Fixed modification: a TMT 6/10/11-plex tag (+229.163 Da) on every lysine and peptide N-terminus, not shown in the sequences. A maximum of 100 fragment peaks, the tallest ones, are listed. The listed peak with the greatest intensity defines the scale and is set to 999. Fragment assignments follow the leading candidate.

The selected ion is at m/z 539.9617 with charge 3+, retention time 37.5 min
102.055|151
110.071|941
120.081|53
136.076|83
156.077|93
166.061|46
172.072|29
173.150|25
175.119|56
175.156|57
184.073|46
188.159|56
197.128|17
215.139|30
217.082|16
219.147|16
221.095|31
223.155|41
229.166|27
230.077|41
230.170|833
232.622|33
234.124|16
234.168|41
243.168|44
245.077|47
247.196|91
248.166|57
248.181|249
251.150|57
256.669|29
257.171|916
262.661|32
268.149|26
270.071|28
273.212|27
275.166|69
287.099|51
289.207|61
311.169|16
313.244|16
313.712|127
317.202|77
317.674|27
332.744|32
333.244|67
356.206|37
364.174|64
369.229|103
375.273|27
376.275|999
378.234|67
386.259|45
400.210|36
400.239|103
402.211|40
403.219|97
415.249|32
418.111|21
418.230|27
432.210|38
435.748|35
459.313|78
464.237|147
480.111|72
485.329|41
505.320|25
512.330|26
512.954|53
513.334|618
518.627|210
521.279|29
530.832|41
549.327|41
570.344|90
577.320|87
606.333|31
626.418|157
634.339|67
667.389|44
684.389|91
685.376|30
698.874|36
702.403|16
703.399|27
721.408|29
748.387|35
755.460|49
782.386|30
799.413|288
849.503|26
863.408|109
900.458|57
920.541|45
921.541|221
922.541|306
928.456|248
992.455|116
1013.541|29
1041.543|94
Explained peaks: {"376.275": "y1+", "513.334": "y2+", "257.171": "y2++", "626.418": "y3+", "313.712": "y3++", "755.460": "y4+", "378.234": "y4++", "435.748": "y5++", "1041.543": "y7+", "521.279": "y7++", "317.202": "b1+", "464.237": "b2+", "577.320": "b3+", "634.339": "b4+", "748.387": "b5+", "863.408": "b6+", "992.455": "b7+", "369.229": "y4-H2O++", "400.239": "b2-CH4SO+", "570.344": "b4-CH4SO+", "684.389": "b5-CH4SO+", "799.413": "b6-CH4SO+", "928.456": "b7-CH4SO+", "289.207": "a1+", "549.327": "a3+", "518.627": "precursor-CH4SO+++", "172.072": "GN internal", "217.082": "DE-CO internal", "223.155": "LH-CO internal", "230.077": "ND internal", "245.077": "DE internal", "251.150": "LH internal", "287.099": "GND internal", "102.055": "immonium E", "110.071": "immonium H", "230.170": "tag ion"}
Shortlist:
* SM(+15.99)IGNDELHK (0.99)
Elemental formula: C63[13C]8H118N16[15N]2O22S | Calculated mass: 1616.8598 Da | Share of listed intensity explained: 69%

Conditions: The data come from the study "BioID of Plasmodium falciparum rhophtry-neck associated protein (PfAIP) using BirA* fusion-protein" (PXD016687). The sample is from Plasmodium falciparum. Experimental condition: material: schizont-infected erythrocytes; genotype: PfAIP-2xFKBP-GFP with mCherry-FRB-BirA* ligase; extract: streptavidin enrichment of biotinylated proteins; method: TMT labelling, nanoLC-MS/MS Q Exactive Plus, positive DDA; mixed samples: rapalog-treated and untreated. The enzyme used for digestion was trypsin.